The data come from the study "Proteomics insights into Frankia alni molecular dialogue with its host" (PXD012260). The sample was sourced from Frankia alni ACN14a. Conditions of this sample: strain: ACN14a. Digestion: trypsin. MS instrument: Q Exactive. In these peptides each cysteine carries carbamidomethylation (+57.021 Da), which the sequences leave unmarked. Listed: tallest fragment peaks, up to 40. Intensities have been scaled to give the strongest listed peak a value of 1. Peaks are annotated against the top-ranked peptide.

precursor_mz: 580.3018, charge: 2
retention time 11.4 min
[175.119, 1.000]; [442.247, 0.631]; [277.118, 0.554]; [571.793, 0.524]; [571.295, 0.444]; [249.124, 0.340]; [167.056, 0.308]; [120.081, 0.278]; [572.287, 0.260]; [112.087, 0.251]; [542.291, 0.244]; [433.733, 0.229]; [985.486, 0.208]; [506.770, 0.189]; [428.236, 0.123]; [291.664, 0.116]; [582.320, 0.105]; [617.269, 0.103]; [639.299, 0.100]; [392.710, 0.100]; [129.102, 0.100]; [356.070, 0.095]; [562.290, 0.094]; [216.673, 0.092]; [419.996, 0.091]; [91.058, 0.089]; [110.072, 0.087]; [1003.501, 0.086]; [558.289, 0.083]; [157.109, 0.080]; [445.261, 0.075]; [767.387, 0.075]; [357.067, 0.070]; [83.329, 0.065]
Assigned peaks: 175.119: y1, 445.261: y4, 582.320: y5, 291.664: y5++, 392.710: y7++, 442.247: y8++, 506.770: y9++, 277.118: b2, 985.486: b9, 157.109: y1-H2O, 428.236: y4-NH3, 767.387: y7-NH3, 433.733: y8-NH3++, 249.124: a2, 571.295: precursor-H2O++, 571.793: precursor-NH3++, 110.072: H immonium, 112.087: R-NH3 immonium, 120.081: F immonium
Putative peptide: FEVTTHGGRR, 99%
Modifications: none; Elemental formula: C49H78N18O15; Cleavages seen: 6 of 9; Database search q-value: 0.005; Protein: Imidazole glycerol phosphate synthase subunit HisF (hisF, Q0RFX2); Residues: 137-146; Observed mass: 1158.589 Da